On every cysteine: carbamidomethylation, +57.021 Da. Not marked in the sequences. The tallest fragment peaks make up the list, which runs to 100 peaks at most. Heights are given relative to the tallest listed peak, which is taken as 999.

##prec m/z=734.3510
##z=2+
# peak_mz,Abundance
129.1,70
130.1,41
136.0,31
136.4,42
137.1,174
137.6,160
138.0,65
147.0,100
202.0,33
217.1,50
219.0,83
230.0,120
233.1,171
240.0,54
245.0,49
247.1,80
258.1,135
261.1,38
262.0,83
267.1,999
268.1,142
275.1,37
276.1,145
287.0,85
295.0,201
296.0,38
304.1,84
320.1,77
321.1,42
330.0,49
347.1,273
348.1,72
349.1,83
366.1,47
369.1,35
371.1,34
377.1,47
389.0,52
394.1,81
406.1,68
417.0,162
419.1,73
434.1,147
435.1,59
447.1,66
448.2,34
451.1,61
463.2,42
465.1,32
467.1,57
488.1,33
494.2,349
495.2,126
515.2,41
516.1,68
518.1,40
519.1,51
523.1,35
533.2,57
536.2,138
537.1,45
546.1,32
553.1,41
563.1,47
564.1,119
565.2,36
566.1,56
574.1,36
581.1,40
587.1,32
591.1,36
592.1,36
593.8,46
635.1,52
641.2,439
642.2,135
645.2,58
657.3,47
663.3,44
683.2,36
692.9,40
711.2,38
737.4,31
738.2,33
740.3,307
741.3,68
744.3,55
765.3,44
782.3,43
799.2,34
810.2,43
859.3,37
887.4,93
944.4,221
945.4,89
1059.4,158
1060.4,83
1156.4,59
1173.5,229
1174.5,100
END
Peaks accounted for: 129.1 = y1-H2O, 147.0 = y1, 258.1 = y2-H2O, 267.1 = a2, 276.1 = y2, 295.0 = b2, 330.0 = y3-NH3, 347.1 = y3, 494.2 = y4, 495.2 = y4 isotope, 553.1 = a5, 563.1 = b5-H2O, 564.1 = b5-NH3, 565.2 = b5-NH3 isotope, 581.1 = b5, 641.2 = y5, 642.2 = y5 isotope, 711.2 = b6-NH3, 740.3 = y6, 741.3 = y6 isotope, 799.2 = a7, 810.2 = b7-NH3, 887.4 = y7, 944.4 = y8, 945.4 = y8 isotope, 1059.4 = y9, 1060.4 = y9 isotope, 1156.4 = y10-NH3, 1173.5 = y10
Suggested sequence: FFNDGFVFFAEK
Reliability: 99%
Modified residues: none | Elemental formula: C74H94N14O18 | Precursor mass error: +0.3 ppm | Share of listed intensity explained: 52% | Bonds covered: 10 of 11 | Source protein: Sodium/hydrogen exchanger (Tery_1631, Q115B7) | Position in protein: 274-285 | Organism: Trichodesmium erythraeum | Observed mass: 1466.687 Da | Stretches of unproven order: none

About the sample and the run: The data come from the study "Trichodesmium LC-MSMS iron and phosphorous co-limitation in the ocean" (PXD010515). In terms of species, the sample is from Trichodesmium erythraeum IMS101. Experimental condition: strain: IMS101. Protein digestion was performed with trypsin. The peptides were measured on Orbitrap Fusion. The fragment scans are low resolution (about ±0.5 m/z).